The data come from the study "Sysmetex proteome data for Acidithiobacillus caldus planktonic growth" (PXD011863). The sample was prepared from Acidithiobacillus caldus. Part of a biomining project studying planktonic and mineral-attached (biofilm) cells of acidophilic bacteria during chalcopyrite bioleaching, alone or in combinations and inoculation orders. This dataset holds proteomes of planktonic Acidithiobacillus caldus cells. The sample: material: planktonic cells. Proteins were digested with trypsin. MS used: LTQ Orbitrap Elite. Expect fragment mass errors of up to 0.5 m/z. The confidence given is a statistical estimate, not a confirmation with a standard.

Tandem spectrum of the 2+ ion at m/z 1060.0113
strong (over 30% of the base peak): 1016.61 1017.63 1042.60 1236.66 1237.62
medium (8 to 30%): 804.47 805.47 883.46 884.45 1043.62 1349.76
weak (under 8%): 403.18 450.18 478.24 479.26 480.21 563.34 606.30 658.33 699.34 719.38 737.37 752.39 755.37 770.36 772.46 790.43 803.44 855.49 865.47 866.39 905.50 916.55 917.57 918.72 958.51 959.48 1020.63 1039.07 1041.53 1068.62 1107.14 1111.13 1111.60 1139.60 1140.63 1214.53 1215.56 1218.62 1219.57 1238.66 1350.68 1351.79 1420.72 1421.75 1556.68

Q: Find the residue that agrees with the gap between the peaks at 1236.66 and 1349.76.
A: Between the peaks lies a gap of 113.10, matching leucine or isoleucine (L/I), for which the residue mass is 113.08.

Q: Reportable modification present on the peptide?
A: No, there is none to report.

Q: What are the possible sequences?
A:
- FMEQYALPAYDAGVLTSSR - 0.99

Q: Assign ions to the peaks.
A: y5 = 563.34 | b5 = 699.34 | b6 = 770.36 | y8-H2O = 772.46 | y8 = 790.43 | b7-H2O = 865.47 | b7-NH3 = 866.39 | b7 = 883.46 | b7 isotope = 884.45 | y9 = 905.50 | y12 = 1236.66 | y12 isotope = 1237.62 | y13 = 1349.76 | y13 isotope = 1350.68 | y14 = 1420.72 | y14 isotope = 1421.75 | b14 = 1556.68

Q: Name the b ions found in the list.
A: b5, b6, b7 and b14.

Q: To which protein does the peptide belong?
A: Aspartyl/glutamyl-tRNA(Asn/Gln) amidotransferase subunit B (gatB, A0A1E7YM03), residues 305 to 323.

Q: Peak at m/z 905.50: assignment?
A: It is y9 at m/z 905.50: the last 9 residues (DAGVLTSSR), charge 1+.